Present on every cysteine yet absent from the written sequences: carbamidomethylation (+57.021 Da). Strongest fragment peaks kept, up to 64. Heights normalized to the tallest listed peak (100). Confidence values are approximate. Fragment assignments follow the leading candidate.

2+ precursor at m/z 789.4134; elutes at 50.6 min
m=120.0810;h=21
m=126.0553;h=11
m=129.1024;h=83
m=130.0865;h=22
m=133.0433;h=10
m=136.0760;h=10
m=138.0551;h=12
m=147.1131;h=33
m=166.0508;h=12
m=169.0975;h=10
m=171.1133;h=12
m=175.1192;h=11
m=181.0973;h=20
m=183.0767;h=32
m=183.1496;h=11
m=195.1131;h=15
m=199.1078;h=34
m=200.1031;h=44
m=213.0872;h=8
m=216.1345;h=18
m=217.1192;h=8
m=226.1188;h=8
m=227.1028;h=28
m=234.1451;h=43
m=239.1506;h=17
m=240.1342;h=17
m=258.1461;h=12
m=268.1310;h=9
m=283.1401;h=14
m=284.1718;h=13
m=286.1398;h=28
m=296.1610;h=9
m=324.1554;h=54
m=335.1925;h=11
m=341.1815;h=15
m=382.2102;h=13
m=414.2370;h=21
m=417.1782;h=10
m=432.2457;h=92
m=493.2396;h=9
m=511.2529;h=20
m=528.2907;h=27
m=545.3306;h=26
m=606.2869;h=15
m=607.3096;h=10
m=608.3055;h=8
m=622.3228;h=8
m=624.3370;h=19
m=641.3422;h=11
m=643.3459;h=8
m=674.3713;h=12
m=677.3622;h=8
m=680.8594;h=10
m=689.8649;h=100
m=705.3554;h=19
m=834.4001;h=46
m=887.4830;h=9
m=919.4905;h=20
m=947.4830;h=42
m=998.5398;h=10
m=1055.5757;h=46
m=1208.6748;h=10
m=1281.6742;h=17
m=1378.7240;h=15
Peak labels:
147.1131	y(1) +K
234.1451	y(2) +S
335.1925	y(3) +T
432.2457	y(4) +P
545.3306	y(5) +L
674.3713	y(6) +E
887.4830	y(8) +NV
1055.5757	y(10) +PA
528.2907	y(10)(2+)
1281.6742	y(12) +PE
641.3422	y(12)(2+)
1378.7240	y(13) +P
689.8649	y(13)(2+)
200.1031	b(2) +AQ
129.1024	y(1)-H2O
130.0865	y(1)-NH3
216.1345	y(2)-H2O
217.1192	y(2)-NH3
414.2370	y(4)-H2O
680.8594	y(13)-H2O(2+)
183.0767	b(2)-NH3
169.0975	internal PA
171.1133	internal PT-CO
181.0973	internal PT-H2O
195.1131	internal PP
199.1078	internal PT
226.1188	internal QP
227.1028	internal PE
268.1310	internal PTS-H2O
283.1401	internal PAN
286.1398	internal PTS
324.1554	internal PPE
382.2102	internal PANV
511.2529	internal PANVE
606.2869	internal PPEPAN
608.3055	internal PEPANV
624.3370	internal PANVEL
ID: AQPPEPANVELPTSK (confidence 0.99)
Modified residues: none
Chemical formula: C69H112N18O24
Monoisotopic mass: 1576.8097 Da
Precursor error: +1.6 ppm
Cleavages seen: 10 of 14
Termini: one end was not made by the enzyme
Order taken from the database: A1-Q2, P4-E5, P6-A7, N8-V9

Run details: Cleavage enzyme: trypsin. Setup: Q Exactive, HCD.